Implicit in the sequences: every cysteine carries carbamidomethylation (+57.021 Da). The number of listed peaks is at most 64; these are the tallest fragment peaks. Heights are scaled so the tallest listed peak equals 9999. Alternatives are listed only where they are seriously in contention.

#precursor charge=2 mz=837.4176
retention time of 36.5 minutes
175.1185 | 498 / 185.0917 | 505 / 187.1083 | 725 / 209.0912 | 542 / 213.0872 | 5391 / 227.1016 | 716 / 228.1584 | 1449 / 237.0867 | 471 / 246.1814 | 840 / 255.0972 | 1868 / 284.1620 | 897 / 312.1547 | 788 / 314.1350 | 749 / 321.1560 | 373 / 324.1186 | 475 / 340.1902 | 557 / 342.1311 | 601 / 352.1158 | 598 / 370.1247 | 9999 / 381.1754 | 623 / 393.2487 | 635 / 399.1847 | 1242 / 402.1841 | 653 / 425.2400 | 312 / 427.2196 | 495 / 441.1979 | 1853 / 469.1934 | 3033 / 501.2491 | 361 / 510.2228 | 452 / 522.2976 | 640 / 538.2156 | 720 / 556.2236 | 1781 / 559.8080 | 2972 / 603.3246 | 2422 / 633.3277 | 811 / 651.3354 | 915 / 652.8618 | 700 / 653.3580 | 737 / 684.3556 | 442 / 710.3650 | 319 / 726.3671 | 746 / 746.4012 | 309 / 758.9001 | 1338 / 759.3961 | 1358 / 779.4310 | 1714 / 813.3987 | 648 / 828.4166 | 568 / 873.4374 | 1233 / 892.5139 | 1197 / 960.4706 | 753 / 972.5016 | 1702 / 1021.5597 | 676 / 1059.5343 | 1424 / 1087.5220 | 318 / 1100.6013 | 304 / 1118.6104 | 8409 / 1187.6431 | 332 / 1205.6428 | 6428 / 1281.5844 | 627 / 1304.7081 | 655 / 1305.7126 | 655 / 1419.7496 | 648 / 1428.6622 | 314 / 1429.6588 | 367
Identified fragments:
185.0917,internal SP
187.1083,internal VS
213.0872,internal PD
227.1016,a2
237.0867,b2-H2O
246.1814,y2
255.0972,b2
284.1620,internal VSP
312.1547,internal PDV
314.1350,internal SPE
342.1311,a3
352.1158,b3-H2O
370.1247,b3
393.2487,y3
399.1847,internal PDVS
427.2196,internal SPEI
441.1979,a4
469.1934,b4
522.2976,y4
538.2156,b5-H2O
556.2236,b5
559.8080,y9^2
603.3246,y10^2
633.3277,y5-H2O
651.3354,y5
652.8618,y11^2
653.3580,y11^2 iso1
726.3671,internal PEIKEE
758.9001,y13^2
759.3961,y13^2 iso1
779.4310,y6
828.4166,precursor-H2O^2
892.5139,y7
1021.5597,y8
1100.6013,y9-H2O
1118.6104,y9
1205.6428,y10
1281.5844,b11
1304.7081,y11
1305.7126,y11 iso1
1419.7496,y12
1428.6622,b12
1429.6588,b12 iso1
Call: (+27.99)-EPDVSPEIKEEFVK
P(correct): 60%
Alternatives: (+27.99)-EPDVSPELKEEFVK (25%)

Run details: Sample: Equus caballus. Recorded for this sample: material: seminal plasma. Digestion of the proteins employed trypsin. Acquisition details: instrument Q Exactive HF, fragmentation HCD.